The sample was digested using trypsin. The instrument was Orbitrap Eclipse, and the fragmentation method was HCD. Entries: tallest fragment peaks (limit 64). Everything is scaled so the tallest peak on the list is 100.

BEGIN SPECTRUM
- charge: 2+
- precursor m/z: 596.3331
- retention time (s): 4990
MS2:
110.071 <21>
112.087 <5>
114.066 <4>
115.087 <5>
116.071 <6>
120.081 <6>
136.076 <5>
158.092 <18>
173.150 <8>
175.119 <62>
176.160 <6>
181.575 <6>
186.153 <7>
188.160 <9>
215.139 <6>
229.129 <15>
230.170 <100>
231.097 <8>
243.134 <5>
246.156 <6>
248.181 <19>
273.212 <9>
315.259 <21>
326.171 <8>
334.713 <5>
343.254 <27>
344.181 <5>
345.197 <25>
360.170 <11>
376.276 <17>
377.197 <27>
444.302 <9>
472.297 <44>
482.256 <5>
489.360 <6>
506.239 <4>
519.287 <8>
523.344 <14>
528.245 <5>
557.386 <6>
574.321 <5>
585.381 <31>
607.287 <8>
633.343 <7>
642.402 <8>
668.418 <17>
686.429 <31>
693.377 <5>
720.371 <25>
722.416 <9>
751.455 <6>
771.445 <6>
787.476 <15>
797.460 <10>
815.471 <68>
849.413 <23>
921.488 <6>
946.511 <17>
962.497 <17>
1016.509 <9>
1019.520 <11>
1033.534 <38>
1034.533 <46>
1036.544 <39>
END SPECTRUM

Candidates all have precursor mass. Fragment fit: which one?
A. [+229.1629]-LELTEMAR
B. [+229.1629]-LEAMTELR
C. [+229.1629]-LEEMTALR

Answer: A ([+229.1629]-LELTEMAR). The b and y ions that match come to 13 for A, 5 for B and 5 for C.

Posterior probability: 99%
Peak identities:
immonium R-NH3: 112.087
y1-NH3: 158.092
y1: 175.119
internal-LT: 215.139
y2-NH3: 229.129
intact tag: 230.170
internal-TE: 231.097
internal-EL: 243.134
y2: 246.156
a1: 315.259
internal-ELT-H2O: 326.171
b1: 343.254
internal-ELT: 344.181
y3-NH3: 360.170
y3: 377.197
a2: 444.302
b2: 472.297
y4: 506.239
a3: 557.386
b3: 585.381
y5: 607.287
b4-H2O: 668.418
b4: 686.429
y6: 720.371
a5: 787.476
b5-H2O: 797.460
b5: 815.471
y7: 849.413
b6: 946.511